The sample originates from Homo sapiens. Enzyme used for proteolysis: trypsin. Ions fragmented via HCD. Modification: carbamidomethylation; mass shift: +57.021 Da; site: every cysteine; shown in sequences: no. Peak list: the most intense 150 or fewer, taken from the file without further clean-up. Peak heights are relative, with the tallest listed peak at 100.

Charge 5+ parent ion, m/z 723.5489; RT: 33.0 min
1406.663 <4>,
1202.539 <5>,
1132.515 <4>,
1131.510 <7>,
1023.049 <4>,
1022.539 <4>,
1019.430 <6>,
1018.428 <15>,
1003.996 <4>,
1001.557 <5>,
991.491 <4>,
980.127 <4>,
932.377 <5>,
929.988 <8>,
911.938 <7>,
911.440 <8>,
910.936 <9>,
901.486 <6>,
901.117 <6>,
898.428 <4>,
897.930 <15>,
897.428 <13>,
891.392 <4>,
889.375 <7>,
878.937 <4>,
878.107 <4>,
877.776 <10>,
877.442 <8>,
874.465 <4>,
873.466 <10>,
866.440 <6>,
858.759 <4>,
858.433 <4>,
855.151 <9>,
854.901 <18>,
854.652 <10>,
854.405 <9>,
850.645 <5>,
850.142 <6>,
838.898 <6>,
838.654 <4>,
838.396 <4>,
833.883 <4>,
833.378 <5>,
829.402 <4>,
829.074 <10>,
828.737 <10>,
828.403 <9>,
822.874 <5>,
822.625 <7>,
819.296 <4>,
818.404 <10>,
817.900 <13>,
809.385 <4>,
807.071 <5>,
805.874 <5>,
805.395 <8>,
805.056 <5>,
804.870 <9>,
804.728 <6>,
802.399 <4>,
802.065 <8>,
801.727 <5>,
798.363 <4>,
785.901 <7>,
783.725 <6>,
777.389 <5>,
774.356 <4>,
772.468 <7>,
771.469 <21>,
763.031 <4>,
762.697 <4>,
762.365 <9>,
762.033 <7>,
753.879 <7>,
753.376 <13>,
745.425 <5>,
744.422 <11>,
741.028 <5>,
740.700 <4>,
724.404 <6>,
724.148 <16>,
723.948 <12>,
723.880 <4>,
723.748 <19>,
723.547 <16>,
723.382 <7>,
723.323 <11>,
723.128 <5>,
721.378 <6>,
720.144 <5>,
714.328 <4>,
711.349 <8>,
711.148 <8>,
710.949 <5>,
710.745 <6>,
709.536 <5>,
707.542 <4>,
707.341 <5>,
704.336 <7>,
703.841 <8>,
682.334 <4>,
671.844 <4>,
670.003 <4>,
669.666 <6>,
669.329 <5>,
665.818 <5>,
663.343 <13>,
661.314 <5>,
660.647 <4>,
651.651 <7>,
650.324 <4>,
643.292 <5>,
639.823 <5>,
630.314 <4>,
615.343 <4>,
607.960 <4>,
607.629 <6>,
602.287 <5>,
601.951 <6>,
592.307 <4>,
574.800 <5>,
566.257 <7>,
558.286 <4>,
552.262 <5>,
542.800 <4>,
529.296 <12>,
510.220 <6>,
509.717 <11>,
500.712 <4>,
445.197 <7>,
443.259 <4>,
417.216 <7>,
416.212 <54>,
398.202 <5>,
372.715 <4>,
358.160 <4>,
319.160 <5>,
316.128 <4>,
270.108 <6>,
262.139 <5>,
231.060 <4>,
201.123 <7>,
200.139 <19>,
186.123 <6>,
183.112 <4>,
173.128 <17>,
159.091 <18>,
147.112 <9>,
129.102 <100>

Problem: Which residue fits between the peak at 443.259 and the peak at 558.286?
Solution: The spacing of 115.027 matches aspartate (D), whose residue mass is 115.027.

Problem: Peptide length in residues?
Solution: 31 residues long.

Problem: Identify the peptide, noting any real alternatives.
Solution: AKKDDTDDEIAKYDGKWEVEEM[Oxidation]KESKLPGDK
P(correct): 99%
Could also be: none in contention

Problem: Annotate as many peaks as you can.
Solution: 147.112 y1, 262.139 y2, 319.160 y3, 416.212 y4, 529.296 y5, 744.422 y7, 372.715 y7++, 873.466 y8, 1001.557 y9, 574.800 y10++, 703.841 y12++, 753.376 y13++, 817.900 y14++, 910.936 y15++, 607.629 y15+++, 650.324 y16+++, 669.329 y17+++, 762.033 y19+++, 804.728 y20+++, 828.403 y21+++, 200.139 b2, 443.259 b4, 558.286 b5, 774.356 b7, 445.197 b8++, 1018.428 b9, 509.717 b9++, 1131.510 b10, 566.257 b10++, 1202.539 b11, 665.818 b12++, 804.870 b14++, 833.378 b15++, 897.428 b16++, 660.647 b17+++, 129.102 y1-H2O, 398.202 y4-H2O, 542.800 y10-CH4SO++, 630.314 y11-H2O++, 671.844 y12-CH4SO++, 721.378 y13-CH4SO++, 785.901 y14-CH4SO++, 809.385 y14-NH3++, 878.937 y15-CH4SO++, 183.112 b2-NH3, 500.712 b9-H2O++, 710.745 parent-CH4SO^5, 720.144 parent-NH3^5, 723.547 parent^5, 186.123 internal-GK, 231.060 internal-DD, 270.108 internal-PGD, 316.128 internal-WE, 358.160 internal-DEI, 159.091 Imm-W, 417.216 y4 13C, 510.220 b9++ 13C, 607.960 y15+++ 13C, 669.666 y17+++ 13C, 670.003 y17+++ 13C2, 710.949 parent-CH4SO^5 13C, 711.148 parent-CH4SO^5 13C2, 711.349 parent-CH4SO^5 13C3, 723.748 parent^5 13C, 723.948 parent^5 13C2, 724.148 parent^5 13C3, 745.425 y7 13C, 753.879 y13++ 13C, 762.365 y19+++ 13C, 762.697 y19+++ 13C2, 763.031 y19+++ 13C3, 805.056 y20+++ 13C, 805.395 y20+++ 13C2, 818.404 y14++ 13C, 828.737 y21+++ 13C, 829.074 y21+++ 13C2, 829.402 y21+++ 13C3, 833.883 b15++ 13C, 874.465 y8 13C, 897.930 b16++ 13C, 898.428 b16++ 13C2, 911.440 y15++ 13C, 911.938 y15++ 13C2, 1019.430 b9 13C, 1132.515 b10 13C

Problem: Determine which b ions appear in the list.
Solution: b2, b4, b5, b7, b8, b9, b10, b11, b12, b14, b15, b16 and b17.